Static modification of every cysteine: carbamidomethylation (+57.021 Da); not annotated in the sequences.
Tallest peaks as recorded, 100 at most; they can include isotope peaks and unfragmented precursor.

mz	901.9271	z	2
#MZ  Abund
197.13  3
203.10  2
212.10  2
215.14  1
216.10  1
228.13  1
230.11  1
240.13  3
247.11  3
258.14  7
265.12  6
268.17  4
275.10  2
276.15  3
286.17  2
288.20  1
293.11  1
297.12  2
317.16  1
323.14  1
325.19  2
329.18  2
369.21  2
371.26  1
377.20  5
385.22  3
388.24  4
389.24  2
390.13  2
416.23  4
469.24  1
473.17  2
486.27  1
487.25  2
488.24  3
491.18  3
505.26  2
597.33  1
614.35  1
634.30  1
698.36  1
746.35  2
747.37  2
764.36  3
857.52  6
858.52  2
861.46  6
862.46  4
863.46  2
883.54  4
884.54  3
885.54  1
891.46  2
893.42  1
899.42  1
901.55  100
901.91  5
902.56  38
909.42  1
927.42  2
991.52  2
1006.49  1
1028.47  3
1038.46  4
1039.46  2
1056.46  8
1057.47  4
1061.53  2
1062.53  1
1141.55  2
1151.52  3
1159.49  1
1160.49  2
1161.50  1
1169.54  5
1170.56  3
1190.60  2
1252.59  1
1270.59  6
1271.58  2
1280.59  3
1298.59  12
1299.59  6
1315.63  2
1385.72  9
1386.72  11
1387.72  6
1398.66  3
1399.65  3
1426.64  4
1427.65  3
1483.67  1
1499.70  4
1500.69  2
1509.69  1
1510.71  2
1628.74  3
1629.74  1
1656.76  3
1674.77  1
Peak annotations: y_2-H2O = 258.14; a_2 = 265.12; b_2-H2O = 275.10; y_2 = 276.15; b_2 = 293.11; y_3 = 377.20; b_3-H2O = 390.13; y_4-H2O = 487.25; y_4-NH3 = 488.24; b_4-H2O = 491.18; y_4 = 505.26; y_5 = 634.30; y_11++ = 698.36; b_6-H2O = 746.35; y_12-NH3++ = 747.37; b_6 = 764.36; p-NH3++ = 893.42; a_7 = 899.42; b_7-H2O = 909.42; b_7 = 927.42; a_8 = 1028.47; b_8-H2O = 1038.46; b_8-H2O 13C = 1039.46; b_8 = 1056.46; b_8 13C = 1057.47; a_9 = 1141.55; b_9-H2O = 1151.52; b_9 = 1169.54; a_10 = 1270.59; b_10-H2O = 1280.59; b_10 = 1298.59; b_10 13C = 1299.59; a_11 = 1398.66; a_11 13C = 1399.65; b_11 = 1426.64; b_11 13C = 1427.65; b_12-H2O = 1509.69; y_12 = 1510.71; a_13 = 1628.74; a_13 13C = 1629.74; b_13 = 1656.76
Likeliest peptide: EYDTVRYELEQTEK
Confidence: 99%
PTMs: none
Molecular formula: C78H119N19O30
Calculated monoisotopic mass: 1801.8370 Da
Precursor error: +1.5 ppm
Share of listed intensity explained: 31%
Protein match: BAR domain-containing protein (LMXM_27_1730, E9AZ74)
Residues: 126-139
Taxon: Leishmania mexicana

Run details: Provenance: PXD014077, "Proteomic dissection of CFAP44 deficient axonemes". This one is from Leishmania mexicana MHOM/GT/2001/U1103. Sample conditions: strain: MHOM/GT/2001/U1103 Cas9 T7; material: flagellar skeletons (axonemes) of promastigotes; genotype: parental (Cas9 T7); extract: detergent- and salt-insoluble flagellar skeleton fraction. Proteins were subjected to digestion with trypsin. Recorded with HCD fragmentation (instrument: Q Exactive).